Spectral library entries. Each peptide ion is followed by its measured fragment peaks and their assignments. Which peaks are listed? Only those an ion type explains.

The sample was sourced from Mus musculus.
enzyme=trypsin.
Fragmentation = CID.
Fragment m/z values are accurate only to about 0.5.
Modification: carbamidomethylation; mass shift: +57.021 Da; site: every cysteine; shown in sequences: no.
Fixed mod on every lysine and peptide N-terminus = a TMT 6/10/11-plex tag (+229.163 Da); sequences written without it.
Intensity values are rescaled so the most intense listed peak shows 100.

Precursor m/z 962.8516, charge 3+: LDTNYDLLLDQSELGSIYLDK
376.29;13 "y1"
491.18;29 "y2"
492.11;8 "y2 isotope"
589.28;7 "b8^2+"
604.20;24 "y3"
605.20;8 "y3 isotope"
767.33;99 "y4 or b11^2+"
801.92;7 "b12-18^2+"
811.09;19 "b12^2+"
866.46;20 "b13-18^2+"
875.88;13 "b13^2+"
880.34;10 "y5"
932.21;50 "b14^2+"
951.25;16 "b6"
967.38;9 "y6"
1004.31;15 "b16^2+"
1006.30;6 "y7-18"
1024.37;18 "y7"
1051.59;100 "b17-18^2+"
1060.69;10 "b17^2+"
1064.34;11 "b7"
1065.43;9 "b7 isotope"
1137.43;6 "y8"
1142.48;43 "b18^2+"
1177.38;11 "b8"
1198.88;27 "b19^2+"
1290.45;13 "b9"
Confidence: confident

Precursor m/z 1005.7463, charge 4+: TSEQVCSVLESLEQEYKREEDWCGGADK
376.19;31 "y1"
675.06;17 "b4"
774.16;19 "b5"
776.78;24 "y15^3+ or y11^2+"
836.21;15 "y6"
918.94;18 "b19^3+"
961.92;60 "b20^3+"
967.71;17 "y20^3+"
1000.06;57 "b21^3+"
1022.22;78 "y7"
1023.27;44 "y7 isotope"
1115.66;25 "b23^3+ or y24^3+"
1137.18;21 "y8"
1138.27;17 "y8 isotope"
1215.64;100 "b27^3+"
1234.96;14 "b17^2+"
1329.83;17 "y18^2+"
1421.47;17 "a11"
Confidence: confident